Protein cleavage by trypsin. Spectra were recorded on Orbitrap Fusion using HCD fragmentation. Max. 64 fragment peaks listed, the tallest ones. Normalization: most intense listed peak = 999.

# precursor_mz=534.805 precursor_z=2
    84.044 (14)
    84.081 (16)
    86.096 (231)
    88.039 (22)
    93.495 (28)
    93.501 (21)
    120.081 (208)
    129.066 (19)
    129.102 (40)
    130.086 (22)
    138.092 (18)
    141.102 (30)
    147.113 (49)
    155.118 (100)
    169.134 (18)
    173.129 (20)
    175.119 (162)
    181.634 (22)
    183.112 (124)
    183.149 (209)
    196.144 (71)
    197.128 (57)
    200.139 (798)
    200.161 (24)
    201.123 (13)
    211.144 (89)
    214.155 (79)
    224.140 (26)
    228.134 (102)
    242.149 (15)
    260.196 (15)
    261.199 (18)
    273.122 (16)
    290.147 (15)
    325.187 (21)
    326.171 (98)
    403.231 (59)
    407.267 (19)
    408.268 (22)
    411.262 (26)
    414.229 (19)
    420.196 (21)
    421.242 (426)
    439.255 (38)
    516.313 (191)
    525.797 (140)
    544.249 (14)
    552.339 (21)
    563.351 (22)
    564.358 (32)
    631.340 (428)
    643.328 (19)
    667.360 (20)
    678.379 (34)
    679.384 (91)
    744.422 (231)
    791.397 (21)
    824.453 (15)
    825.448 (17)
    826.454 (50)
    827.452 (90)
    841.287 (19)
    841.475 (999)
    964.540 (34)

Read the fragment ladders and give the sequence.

The precursor sits at m/z 534.805 with charge 2+, so the neutral mass is 1067.595 Da.

Start at 19.018 (water plus a proton) and follow the y series from the C-terminus:
y1 175.119: +156.101 = R
y2 290.147: +115.028 = D
y3 403.231: +113.084 = L/I
y4 516.313: +113.082 = L/I
y5 631.340: +115.027 = D
y6 744.422: +113.082 = L/I
y7 841.475: +97.053 = P
Remaining mass between the last y ion and MH+: 227.13 = possibly A + R, or L/I + N, or Q + V (order not shown)

b ions in order from the N-terminus, measured from a proton (1.007):
b2 228.134: +227.127 = possibly A + R, or L/I + N, or Q + V (order not shown)
b3 325.187: +97.053 = P

From these steps alone: [227.127]PLDLLDR. Read L as L or I.

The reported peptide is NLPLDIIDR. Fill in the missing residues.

227.127 Da is NL, whose residues add up to 227.127.
Total: 1067.598 Da calculated, 1067.595 Da from the precursor.

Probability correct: 99%
Annotated peaks:
86.096	imm(L/I)
88.039	imm(D)
175.119	y1
183.149	internal-LP-CO
200.139	a2
211.144	internal-LP
228.134	b2
273.122	y2-NH3
290.147	y2
325.187	b3
326.171	internal-PLD
403.231	y3
421.242	y7 2+
439.255	internal-LPLD
516.313	y4
525.797	p-H2O 2+
552.339	internal-PLDII
631.340	y5
744.422	y6
824.453	y7-NH3
841.475	y7